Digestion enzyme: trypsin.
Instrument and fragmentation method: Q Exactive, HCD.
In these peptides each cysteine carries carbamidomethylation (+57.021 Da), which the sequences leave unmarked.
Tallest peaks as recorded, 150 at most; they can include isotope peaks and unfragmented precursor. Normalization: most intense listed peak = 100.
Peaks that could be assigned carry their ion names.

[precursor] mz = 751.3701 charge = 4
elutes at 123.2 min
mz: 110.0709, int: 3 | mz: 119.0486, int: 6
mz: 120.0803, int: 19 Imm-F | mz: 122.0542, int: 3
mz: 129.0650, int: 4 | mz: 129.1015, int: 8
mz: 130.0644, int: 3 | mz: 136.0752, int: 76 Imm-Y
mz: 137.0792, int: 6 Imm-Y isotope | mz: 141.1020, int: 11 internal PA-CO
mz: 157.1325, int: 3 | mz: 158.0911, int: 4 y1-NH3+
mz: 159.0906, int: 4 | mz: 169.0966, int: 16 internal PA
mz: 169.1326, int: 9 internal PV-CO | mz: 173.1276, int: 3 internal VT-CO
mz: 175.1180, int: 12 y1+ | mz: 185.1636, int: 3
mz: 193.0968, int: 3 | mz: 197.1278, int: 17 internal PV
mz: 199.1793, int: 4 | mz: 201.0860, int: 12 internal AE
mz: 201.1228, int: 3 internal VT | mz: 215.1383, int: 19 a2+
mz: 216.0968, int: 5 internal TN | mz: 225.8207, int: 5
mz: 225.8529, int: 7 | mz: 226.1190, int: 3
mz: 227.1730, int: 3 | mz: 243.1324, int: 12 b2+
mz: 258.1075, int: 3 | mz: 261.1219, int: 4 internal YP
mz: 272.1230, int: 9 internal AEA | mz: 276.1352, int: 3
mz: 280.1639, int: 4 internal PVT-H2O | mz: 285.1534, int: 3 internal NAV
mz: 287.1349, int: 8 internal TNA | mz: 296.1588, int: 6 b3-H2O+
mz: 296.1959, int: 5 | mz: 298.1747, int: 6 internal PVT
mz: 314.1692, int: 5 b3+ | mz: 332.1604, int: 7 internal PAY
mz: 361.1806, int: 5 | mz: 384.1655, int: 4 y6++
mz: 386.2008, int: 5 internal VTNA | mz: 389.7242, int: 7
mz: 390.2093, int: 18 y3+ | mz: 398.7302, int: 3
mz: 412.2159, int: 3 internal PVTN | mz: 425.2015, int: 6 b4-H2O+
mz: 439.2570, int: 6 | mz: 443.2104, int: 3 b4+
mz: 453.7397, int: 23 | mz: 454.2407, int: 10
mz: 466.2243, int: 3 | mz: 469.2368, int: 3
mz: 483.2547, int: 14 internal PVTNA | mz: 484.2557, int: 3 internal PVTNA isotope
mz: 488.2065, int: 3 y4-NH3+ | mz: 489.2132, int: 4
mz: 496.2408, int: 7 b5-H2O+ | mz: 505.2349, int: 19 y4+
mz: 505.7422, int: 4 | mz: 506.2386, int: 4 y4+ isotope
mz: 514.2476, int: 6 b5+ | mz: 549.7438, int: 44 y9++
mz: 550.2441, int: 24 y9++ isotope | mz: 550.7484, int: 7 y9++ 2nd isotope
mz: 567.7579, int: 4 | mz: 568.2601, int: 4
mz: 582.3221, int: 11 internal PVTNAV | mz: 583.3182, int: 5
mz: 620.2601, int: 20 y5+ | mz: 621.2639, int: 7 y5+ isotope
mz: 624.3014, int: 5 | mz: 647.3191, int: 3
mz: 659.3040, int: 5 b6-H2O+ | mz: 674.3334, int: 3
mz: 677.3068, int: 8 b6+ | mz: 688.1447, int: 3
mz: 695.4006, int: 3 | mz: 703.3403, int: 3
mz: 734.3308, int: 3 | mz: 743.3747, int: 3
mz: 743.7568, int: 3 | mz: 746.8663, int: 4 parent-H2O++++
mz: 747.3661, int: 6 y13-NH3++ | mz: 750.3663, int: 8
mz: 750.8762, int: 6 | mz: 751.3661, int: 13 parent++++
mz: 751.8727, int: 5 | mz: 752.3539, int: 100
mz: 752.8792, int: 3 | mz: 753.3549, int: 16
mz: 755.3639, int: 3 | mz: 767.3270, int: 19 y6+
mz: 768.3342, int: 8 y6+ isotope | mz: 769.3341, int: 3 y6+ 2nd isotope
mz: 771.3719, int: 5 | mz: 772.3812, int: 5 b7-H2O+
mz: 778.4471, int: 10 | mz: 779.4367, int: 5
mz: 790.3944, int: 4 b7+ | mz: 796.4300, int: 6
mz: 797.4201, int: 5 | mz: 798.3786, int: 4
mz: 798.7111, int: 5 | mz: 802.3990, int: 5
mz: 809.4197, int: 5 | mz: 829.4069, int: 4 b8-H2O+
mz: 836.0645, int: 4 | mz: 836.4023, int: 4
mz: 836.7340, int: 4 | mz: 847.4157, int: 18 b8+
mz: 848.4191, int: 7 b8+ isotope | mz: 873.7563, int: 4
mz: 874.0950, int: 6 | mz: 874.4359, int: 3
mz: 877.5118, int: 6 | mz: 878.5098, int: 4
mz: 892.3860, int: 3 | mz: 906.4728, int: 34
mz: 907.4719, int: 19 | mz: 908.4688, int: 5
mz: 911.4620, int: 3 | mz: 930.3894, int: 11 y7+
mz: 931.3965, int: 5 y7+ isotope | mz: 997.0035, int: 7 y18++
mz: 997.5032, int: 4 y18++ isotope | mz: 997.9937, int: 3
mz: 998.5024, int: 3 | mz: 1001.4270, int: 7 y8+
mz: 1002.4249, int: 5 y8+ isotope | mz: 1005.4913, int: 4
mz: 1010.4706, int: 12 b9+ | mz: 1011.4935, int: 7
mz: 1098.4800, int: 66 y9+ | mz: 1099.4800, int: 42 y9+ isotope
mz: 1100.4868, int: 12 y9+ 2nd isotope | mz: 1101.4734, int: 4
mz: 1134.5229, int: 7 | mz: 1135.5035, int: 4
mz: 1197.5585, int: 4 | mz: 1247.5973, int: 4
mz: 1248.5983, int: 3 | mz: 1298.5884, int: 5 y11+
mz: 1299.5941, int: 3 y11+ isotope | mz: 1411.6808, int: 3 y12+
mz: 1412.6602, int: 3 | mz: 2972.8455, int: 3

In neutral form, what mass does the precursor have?
First m/z − 1.00728, then × 4: 3001.451 Da.

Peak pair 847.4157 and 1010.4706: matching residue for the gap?
The match is tyrosine (Y): gap 163.0549, residue mass 163.0633.

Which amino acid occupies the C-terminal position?
Arginine [R].

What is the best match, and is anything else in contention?
EIAEAYLGYPVTNAVITVPAYFN(deam)DSQR (almost certain, 99%)

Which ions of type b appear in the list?
b2, b3, b4, b5, b6, b7, b8 and b9.

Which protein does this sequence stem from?
Heat shock 70 kDa protein 1A (HSPA1A, P0DMV8), residues 129 to 155.

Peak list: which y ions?
y1, y3, y4, y5, y6, y7, y8, y9, y11, y12 and y18.